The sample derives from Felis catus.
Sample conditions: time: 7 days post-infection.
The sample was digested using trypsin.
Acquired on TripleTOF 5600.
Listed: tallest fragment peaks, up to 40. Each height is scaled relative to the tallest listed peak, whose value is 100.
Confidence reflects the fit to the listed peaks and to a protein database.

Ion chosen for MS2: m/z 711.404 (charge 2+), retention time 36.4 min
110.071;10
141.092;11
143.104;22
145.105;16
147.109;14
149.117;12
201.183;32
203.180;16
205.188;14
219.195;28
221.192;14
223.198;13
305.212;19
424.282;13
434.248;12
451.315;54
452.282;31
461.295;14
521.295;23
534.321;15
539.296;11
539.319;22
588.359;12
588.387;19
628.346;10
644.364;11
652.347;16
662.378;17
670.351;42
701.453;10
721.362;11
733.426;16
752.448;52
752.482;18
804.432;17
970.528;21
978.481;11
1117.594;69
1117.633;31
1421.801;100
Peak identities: 451.315 = y1; 752.448 = y4; 970.528 = y6; 452.282 = b1; 539.319 = b2; 670.351 = b3; 521.295 = b2-H2O; 652.347 = b3-H2O; 424.282 = a1; 1421.801 = precursor; 305.212 = intact tag
Proposed sequence: [iTRAQ8plex]-FSMPGFK[iTRAQ8plex]
Estimated probability: 0.90
Mods: an iTRAQ 8-plex tag on the N-terminus and an iTRAQ 8-plex tag on K7 | Monoisotopic mass: 1420.7998 Da | Share of listed intensity explained: 44% | Bond coverage: 4 of 6 | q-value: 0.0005 | Protein: AHNAK nucleoprotein (AHNAK, A0ABI8ARF9) | Neutral mass: 1420.793 Da | Order not shown by the fragments: P4-F6